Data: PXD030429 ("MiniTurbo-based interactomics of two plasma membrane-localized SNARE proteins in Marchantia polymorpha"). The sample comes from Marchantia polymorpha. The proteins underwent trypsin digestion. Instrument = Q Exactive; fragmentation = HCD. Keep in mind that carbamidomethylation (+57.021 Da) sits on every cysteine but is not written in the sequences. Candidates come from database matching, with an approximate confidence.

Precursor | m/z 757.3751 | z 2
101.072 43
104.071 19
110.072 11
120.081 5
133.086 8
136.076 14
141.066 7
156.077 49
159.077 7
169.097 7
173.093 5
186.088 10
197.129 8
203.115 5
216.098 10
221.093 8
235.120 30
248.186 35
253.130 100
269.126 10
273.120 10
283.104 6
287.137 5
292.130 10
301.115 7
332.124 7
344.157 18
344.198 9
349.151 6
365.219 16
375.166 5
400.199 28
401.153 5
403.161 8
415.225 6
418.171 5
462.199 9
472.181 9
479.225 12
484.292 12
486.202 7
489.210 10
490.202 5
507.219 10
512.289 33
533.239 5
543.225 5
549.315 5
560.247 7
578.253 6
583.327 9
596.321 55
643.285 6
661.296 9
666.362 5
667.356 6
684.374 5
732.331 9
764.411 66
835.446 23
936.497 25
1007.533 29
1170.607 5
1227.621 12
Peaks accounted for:
253.130: y2
764.411: y7
596.321: y5
156.077: y1
101.072: Imm-Q
512.289: internal-PAPVF
235.120: y2-18
1007.533: y10
400.199: y3
936.497: y9
835.446: y8
344.157: b4
365.219: internal-PAPV
136.076: Imm-Y
1227.621: y12
479.225: a5
110.072: Imm-H
269.126: b3-18
292.130: internal-GYA
216.098: internal-SQ
489.210: b5-18
186.088: internal-QG
507.219: b5
273.120: internal-SQG
344.198: internal-PVF
661.296: b7-18
732.331: b8-18
197.129: internal-PV
221.093: internal-GY
141.066: b2-18
159.077: b2
169.097: internal-AP
560.247: b6-18
349.151: internal-QGY
578.253: b6
667.356: y6
1170.607: y11
173.093: internal-AT
120.081: Imm-F
287.137: b3
What it could be:
  ASQGYATAPAPVFPH (prob. 0.99)
PTMs: none
Formula: C70H100N18O20
Theoretical neutral mass: 1512.7361 Da
Explained intensity: 79%
Cleavages seen: 12 of 14
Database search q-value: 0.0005
Measured neutral mass: 1512.736 Da
Peptide ends: one end was not made by the enzyme